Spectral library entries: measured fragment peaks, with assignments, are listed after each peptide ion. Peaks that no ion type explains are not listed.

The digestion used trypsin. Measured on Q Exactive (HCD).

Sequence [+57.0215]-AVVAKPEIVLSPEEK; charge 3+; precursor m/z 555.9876
- 129.102	87% y1-H2O
- 130.086	13% y1-NH3
- 147.113	21% y1
- 200.139	100% a2
- 228.134	23% b2
- 258.145	6% y2-H2O
- 276.156	8% y2
- 502.251	24% y4
- 570.813	10% y10^2
- 589.279	19% y5
- 634.857	9% y11^2
- 702.368	22% y6
- 719.911	19% y13^2
- 769.443	7% y14^2
- 801.438	11% y7
- 1140.615	43% y10
Confidence: probable